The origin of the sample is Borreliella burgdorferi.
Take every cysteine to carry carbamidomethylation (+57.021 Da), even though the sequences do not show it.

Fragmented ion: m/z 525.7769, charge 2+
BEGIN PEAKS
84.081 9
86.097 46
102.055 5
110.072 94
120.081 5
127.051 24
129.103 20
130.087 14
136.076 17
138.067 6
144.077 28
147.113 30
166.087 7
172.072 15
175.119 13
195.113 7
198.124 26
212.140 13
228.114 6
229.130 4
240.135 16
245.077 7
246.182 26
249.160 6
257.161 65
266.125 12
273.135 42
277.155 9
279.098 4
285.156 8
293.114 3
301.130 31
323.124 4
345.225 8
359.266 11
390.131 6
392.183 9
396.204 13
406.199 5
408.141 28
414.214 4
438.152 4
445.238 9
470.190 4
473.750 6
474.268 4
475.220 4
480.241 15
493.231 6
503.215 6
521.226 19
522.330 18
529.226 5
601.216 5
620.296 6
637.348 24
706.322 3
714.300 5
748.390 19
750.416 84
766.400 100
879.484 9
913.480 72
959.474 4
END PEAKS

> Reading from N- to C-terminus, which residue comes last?
Residue: lysine (K).

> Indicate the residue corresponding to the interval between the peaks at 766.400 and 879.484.
A difference of 113.084 is observed; it matches leucine or isoleucine (L/I), residue mass 113.084.

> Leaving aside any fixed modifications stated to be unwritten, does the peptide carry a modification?
Yes, report acetylation on the N-terminus and deamidation on N4.

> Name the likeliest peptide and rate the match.
- (+42.01)-EIEN(+0.98)VIYK - fairly high

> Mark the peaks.
imm(K-NH3) 84.08, imm(L/I) 86.10, imm(E) 102.06, y1-H2O 129.10, y1-NH3 130.09, imm(Y) 136.08, y1 147.11, y4 522.33, y6-H2O 748.39, y6 766.40, y7 879.48